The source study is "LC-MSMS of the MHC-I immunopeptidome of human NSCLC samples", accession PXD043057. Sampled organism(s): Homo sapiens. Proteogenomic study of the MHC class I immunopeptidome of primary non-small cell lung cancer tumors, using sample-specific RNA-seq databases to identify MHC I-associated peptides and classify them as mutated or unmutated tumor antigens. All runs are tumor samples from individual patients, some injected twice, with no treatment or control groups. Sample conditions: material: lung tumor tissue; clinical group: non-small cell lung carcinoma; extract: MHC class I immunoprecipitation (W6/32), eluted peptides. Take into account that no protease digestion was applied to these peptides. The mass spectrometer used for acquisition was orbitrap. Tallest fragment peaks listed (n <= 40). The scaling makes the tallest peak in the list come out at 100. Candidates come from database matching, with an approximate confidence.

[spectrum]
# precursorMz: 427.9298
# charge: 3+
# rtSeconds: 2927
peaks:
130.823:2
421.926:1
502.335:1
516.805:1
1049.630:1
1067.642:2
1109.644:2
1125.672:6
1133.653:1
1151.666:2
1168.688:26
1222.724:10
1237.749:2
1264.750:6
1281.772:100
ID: RPRPSSVLRTL
P(correct): 90%
Molecular formula: C55H100N20O15 | Theoretical neutral mass: 1280.7677 Da | Mass error: -0.1 ppm | Bond coverage: 3 of 10 | Source protein: Protein DEPP1 (DEPP1, Q9NTK1) | Location: 192-202 | Organism: Homo sapiens | Measured neutral mass: 1280.768 Da | Stretches of unproven order: P2-V7, L8-R9, T10-L11
Identified fragments: precursor-H2O³⁺ at 421.926 | y4 at 502.335 | b9-NH3²⁺ at 516.805 | b9 at 1049.630 | y10 at 1125.672 | b10-NH3 at 1133.653 | precursor at 1281.772